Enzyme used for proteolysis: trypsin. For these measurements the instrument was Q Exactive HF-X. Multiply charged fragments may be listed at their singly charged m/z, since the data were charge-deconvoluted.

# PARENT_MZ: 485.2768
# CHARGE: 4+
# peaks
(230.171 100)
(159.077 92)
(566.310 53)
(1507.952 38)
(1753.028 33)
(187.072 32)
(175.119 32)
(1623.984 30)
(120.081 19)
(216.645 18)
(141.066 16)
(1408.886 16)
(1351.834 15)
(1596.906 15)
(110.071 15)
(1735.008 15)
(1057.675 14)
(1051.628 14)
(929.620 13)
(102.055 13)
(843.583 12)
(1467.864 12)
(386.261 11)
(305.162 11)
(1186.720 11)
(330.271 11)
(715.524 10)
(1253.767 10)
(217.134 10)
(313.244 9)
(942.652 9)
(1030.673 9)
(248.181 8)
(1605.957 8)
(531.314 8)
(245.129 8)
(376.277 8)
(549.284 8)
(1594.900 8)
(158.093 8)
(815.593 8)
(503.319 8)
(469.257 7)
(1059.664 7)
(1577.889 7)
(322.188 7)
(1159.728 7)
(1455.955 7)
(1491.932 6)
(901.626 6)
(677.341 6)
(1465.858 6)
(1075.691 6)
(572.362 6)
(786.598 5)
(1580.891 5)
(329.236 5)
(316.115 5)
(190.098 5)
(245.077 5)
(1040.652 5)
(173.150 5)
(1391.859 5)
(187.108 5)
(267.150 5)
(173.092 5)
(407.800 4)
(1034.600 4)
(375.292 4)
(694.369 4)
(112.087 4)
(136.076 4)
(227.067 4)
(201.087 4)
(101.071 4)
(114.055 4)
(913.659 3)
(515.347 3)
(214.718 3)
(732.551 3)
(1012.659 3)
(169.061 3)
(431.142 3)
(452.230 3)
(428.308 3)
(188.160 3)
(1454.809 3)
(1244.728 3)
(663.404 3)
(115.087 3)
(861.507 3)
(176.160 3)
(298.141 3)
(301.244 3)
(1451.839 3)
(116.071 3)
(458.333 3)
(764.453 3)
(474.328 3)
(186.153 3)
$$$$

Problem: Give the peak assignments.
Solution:
| m/z | ion |
|---|---|
| 175.12 | y1 +R |
| 322.19 | y2 +F |
| 469.26 | y3 +F |
| 566.31 | y4 +P |
| 694.37 | y5 +Q |
| 1051.63 | y6 +K[+229.1629] |
| 1408.89 | y7 +K[+229.1629] |
| 1507.95 | y8 +V |
| 503.32 | y8 3+ |
| 187.07 | b2 +DA |
| 316.12 | b3 +E |
| 431.14 | b4 +D |
| 1244.73 | b7 +VK[+229.1629]K[+229.1629] |
| 158.09 | y1-NH3 |
| 305.16 | y2-NH3 |
| 452.23 | y3-NH3 |
| 549.28 | y4-NH3 |
| 677.34 | y5-NH3 |
| 1034.60 | y6-NH3 |
| 1391.86 | y7-NH3 |
| 1605.96 | y9-NH3 |
| 1735.01 | y10-NH3 |
| 169.06 | b2-H2O |
| 1451.84 | b9-H2O |
| 159.08 | a2 |
| 572.36 | DVK[+229.1629] internal |
| 843.58 | K[+229.1629]K[+229.1629]Q internal |
| 929.62 | DVK[+229.1629]K[+229.1629] internal |
| 942.65 | VK[+229.1629]K[+229.1629]Q internal |
| 101.07 | Q immonium |
| 102.06 | E immonium |
| 112.09 | R-NH3 immonium |
| 120.08 | F immonium |
| 230.17 | cleaved tag |

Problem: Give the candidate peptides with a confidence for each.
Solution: DAEDVK[+229.1629]K[+229.1629]QPFFR
Confidence in the match: 99%